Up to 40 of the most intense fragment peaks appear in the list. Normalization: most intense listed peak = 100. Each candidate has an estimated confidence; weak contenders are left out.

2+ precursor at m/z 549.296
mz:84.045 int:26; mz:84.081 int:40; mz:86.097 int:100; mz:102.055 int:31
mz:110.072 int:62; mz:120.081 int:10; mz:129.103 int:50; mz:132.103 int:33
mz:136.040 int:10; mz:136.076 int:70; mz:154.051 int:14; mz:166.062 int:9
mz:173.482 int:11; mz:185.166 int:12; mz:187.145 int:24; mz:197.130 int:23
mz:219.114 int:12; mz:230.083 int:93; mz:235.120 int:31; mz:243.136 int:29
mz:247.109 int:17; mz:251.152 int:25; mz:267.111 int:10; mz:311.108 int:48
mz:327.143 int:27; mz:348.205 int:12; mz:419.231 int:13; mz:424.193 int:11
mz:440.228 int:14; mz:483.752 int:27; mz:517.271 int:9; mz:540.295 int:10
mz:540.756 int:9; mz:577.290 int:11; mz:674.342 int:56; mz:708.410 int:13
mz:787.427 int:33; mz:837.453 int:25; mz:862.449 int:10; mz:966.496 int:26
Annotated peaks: y1+ +I (132.103), b6+ (708.410), b7+ +E (837.453), b7++ (419.231), b8+ +E (966.496), b8++ (483.752), y2-H2O+ (243.136), parent-H2O++ (540.295), E-H2O immonium (84.045), K-NH3 immonium (84.081), L/I immonium (86.097), E immonium (102.055), H immonium (110.072)
ID: KLHESLEEI (prob. 0.80); alternatively HIKSLEEEL (prob. 0.10)
The evidence is split between these peptides.
Precursor neutral mass: 1096.577 Da
Apparently also in the isolation window: YM(ox)LPHLHNG, 2+, precursor 549.26. Ions: b2+ (311.108), y3+ (327.143), b3+ (424.193), y4+ (440.228), y5+ (577.290), y6+ (674.342), y7+ (787.427)

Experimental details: This sample is of Homo sapiens origin. Conditions of this sample: run type: fraction series; strain: SK-N-MC expressing HLA-A*02:01; material: cells; health: Ewing sarcoma; treatment: interferon gamma; dose: 100 IU/mL; time: 24 h; extract: HLA class I peptides (bb7.2 immunoprecipitation); fraction: 8. The samples were not digested with a protease. Precursors were fragmented using HCD; instrument: Orbitrap Fusion.